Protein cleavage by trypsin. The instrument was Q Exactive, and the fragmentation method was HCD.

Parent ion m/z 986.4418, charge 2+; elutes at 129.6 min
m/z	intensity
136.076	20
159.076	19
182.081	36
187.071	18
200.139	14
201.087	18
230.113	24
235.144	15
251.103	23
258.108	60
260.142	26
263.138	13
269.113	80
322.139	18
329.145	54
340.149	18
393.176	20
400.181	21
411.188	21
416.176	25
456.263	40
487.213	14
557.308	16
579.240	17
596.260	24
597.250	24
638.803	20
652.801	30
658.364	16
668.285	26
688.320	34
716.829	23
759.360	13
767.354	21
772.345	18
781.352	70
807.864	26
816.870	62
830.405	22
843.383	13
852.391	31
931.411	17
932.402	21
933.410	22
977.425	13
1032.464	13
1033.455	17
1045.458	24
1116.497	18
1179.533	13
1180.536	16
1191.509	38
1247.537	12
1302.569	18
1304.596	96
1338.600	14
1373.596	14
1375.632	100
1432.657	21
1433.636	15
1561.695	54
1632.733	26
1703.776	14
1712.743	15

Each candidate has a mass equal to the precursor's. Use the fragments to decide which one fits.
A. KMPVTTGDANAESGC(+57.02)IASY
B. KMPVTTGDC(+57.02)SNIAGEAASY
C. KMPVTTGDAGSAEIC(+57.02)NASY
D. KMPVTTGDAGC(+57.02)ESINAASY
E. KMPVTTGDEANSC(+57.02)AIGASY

B, i.e. KMPVTTGDC(+57.02)SNIAGEAASY. Matched b and y ions by option: 13 for A, 26 for B, 13 for C, 17 for D and 13 for E.

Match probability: 99%
Fragment matches:
b13 1375.63
b12 1304.60
y2 269.11
b15^2 781.35
b16^2 816.87
internal-AGE 258.11
b15 1561.70
internal-AGEA 329.15
b4 456.26
b11 1191.51
y1 182.08
b13^2 688.32
b17^2 852.39
b12^2 652.80
b16 1632.73
y7 668.29
b16-18^2 807.86
b2 260.14
internal-AAS 230.11
b11^2 596.26
y6 597.25
b14^2 716.83
y2-18 251.10
b8 830.41
y4 411.19
b14 1432.66
y4-18 393.18
immonium Y 136.08
internal-TG 159.08
internal-EA 201.09
b15-18^2 772.35
internal-GE 187.07
y3 340.15
y3-18 322.14
y6-18 579.24
b6 658.36
b5 557.31
y17 1712.74
b17 1703.78
b9-17^2 487.21
b17-18^2 843.38